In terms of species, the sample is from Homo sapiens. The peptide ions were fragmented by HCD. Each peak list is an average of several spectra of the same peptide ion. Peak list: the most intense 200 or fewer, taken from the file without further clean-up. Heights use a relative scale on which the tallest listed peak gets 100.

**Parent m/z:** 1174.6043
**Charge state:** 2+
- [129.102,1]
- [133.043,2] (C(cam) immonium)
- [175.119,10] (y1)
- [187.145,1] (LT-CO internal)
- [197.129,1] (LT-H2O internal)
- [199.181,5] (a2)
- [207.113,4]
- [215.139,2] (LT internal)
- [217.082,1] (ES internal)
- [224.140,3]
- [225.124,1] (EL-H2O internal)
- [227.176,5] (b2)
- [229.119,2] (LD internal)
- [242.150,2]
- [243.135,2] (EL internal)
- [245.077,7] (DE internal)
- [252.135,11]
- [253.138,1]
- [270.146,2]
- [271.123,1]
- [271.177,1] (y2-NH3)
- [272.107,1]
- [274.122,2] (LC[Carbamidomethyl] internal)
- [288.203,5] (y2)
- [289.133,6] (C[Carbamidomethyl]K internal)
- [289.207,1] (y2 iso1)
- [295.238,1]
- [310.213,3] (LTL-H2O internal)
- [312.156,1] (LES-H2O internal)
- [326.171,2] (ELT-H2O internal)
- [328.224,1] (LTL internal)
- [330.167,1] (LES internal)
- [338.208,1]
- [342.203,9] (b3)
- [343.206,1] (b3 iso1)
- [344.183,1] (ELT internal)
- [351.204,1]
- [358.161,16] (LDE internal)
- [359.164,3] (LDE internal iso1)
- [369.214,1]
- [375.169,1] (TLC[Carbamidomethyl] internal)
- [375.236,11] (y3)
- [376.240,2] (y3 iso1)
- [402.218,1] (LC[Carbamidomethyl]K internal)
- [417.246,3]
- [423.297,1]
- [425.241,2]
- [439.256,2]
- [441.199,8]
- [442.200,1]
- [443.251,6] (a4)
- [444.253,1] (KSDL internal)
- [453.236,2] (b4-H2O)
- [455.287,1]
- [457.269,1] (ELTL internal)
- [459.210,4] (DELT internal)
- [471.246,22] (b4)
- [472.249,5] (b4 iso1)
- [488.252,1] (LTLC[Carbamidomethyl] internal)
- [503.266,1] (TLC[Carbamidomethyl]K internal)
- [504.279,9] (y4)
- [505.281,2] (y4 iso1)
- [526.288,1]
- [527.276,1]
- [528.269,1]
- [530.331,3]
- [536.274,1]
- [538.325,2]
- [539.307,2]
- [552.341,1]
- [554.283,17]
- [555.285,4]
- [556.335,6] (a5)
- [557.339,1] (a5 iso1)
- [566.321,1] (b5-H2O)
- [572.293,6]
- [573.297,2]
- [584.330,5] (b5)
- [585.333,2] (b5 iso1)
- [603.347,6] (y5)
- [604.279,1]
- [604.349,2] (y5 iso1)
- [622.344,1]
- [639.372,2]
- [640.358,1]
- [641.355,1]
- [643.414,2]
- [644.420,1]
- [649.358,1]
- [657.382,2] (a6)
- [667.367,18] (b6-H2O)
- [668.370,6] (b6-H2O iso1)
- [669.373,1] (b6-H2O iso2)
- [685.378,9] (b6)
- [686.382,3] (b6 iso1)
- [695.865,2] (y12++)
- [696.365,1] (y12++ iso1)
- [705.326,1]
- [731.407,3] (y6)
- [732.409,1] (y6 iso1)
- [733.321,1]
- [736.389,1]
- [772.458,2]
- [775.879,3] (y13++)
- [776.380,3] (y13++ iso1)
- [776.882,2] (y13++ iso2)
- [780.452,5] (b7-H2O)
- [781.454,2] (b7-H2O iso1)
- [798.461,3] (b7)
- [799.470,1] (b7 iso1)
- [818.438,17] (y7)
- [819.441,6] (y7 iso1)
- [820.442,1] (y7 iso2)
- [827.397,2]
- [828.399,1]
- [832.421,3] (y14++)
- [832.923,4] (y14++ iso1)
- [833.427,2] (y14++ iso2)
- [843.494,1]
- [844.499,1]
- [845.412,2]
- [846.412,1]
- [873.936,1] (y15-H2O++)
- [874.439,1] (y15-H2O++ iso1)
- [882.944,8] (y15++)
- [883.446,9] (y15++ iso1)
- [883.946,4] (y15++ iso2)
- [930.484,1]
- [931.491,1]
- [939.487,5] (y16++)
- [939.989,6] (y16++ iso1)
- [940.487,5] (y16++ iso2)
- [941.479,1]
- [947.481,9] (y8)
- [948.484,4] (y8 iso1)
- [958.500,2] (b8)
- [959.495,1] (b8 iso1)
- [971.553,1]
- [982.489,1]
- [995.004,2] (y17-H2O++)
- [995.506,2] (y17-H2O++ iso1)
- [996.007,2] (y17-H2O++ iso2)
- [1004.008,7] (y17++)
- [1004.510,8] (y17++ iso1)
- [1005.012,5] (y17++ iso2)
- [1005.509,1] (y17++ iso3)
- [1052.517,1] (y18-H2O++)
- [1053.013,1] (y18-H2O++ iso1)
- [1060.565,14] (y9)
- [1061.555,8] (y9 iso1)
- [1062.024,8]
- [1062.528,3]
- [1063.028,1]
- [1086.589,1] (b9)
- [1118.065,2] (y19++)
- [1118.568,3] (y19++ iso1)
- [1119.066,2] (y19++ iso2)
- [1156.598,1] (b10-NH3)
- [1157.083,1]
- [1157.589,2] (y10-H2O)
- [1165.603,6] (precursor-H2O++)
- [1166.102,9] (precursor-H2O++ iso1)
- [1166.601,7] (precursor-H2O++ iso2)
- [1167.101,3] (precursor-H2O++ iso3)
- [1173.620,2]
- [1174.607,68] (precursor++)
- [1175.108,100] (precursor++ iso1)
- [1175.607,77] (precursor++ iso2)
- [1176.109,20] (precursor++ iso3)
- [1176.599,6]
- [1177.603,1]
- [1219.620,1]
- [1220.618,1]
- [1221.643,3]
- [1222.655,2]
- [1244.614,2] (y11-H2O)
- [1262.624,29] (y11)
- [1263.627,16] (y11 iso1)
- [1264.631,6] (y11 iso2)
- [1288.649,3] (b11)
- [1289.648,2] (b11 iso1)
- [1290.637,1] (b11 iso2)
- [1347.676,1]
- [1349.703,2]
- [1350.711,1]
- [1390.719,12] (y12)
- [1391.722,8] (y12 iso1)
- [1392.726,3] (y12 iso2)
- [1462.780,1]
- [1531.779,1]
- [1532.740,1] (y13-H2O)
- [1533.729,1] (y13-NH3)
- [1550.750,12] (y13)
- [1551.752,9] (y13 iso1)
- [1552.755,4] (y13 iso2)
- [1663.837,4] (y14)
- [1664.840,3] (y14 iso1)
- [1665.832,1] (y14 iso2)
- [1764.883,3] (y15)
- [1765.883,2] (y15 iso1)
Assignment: ILDELTLC[Carbamidomethyl]KSDLESQVESLR
Confidence: confident, 99%
Modifications: carbamidomethylation on C8
Chemical formula: C99H170N26O37S
Explained intensity: 84%
Bond coverage: 18 of 19
Protein's organism: Homo sapiens
Stretches of unproven order: S10-D11